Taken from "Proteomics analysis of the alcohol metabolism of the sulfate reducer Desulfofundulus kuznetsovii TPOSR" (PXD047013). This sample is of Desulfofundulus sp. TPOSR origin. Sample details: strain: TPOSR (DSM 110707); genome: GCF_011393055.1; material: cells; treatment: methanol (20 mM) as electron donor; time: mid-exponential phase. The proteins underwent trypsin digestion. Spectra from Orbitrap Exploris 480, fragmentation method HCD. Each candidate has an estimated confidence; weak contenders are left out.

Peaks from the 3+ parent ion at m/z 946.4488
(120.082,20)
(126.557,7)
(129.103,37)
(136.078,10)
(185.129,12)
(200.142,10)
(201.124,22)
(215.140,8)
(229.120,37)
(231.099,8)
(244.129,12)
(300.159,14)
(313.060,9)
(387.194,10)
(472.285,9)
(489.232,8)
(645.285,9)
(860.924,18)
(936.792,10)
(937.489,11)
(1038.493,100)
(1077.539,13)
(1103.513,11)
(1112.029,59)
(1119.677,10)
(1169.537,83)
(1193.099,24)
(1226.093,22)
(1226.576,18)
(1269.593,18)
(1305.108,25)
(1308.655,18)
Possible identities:
1) VEASIDFPEEGIEEATREDMVESVR [high, 90%]
Molecular formula: C119H189N31O47S; Monoisotopic mass: 2836.3073 Da; Error: +6.1 ppm; Explained intensity: 64%; Cleavages seen: 7 of 24; Protein match: tRNA modification GTPase MnmE (mnmE, A0A1M6D2D5); Position in protein: 176-200; Specificity: one end was not made by the enzyme
Assignments: y15 2+ (860.924), y18 2+ (1038.493), y19 2+ (1112.029), y20 2+ (1169.537), y21 2+ (1226.093), y22 2+ (1269.593), y23 2+ (1305.108), b2 (229.120), b3 (300.159), b4 (387.194), y9-NH3 (1103.513), a2 (201.124), immonium F (120.082)